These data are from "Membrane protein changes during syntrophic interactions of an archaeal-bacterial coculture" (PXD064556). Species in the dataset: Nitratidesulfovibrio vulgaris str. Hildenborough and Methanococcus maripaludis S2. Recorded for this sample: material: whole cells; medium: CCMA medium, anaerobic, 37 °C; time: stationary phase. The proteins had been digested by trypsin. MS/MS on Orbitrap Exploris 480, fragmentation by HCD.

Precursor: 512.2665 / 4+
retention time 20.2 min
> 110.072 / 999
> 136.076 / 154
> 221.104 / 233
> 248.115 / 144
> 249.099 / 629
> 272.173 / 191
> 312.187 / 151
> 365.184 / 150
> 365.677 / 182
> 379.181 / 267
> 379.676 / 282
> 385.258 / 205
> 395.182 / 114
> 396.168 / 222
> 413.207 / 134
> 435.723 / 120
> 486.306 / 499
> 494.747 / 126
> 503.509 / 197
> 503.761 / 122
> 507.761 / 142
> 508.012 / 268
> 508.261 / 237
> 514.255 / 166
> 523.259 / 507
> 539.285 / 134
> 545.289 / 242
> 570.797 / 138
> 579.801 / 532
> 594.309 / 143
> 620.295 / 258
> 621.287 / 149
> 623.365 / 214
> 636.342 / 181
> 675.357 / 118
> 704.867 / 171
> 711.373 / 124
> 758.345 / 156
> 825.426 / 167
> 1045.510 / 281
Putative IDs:
1. QHFPQHLIGYSDHTLPR, 99%
PTMs: none
Mass error: +6.7 ppm
Share of listed intensity explained: 85%
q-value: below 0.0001
Protein's organism: Nitratidesulfovibrio vulgaris
Precursor neutral mass: 2045.037 Da
Order taken from the database: Q1-H2, P4-Q5, S11-D12, P16-R17
Peak assignments:
m/z 110.072: imm. H
m/z 136.076: imm. Y
m/z 248.115: b2-H2O+
m/z 249.099: b2-NH3+
m/z 272.173: y2+
m/z 312.187: y5++
m/z 379.181: b6-H2O++
m/z 379.676: b6-NH3++
m/z 385.258: y3+
m/z 395.182: b3-H2O+
m/z 396.168: b3-NH3+
m/z 435.723: b7-H2O++
m/z 486.306: y4+
m/z 494.747: y8++
m/z 507.761: precursor-H2O++++
m/z 508.012: precursor-NH3++++
m/z 508.261: precursor-NH3++++ iso1
m/z 514.255: y9-H2O++
m/z 523.259: y9++
m/z 545.289: y14+++
m/z 570.797: y10-H2O++
m/z 579.801: y10++
m/z 594.309: y15+++
m/z 620.295: b5-H2O+
m/z 621.287: b5-NH3+
m/z 623.365: y5+
m/z 636.342: y11++
m/z 704.867: y12++
m/z 758.345: b6-NH3+
m/z 825.426: y7+
m/z 1045.510: y9+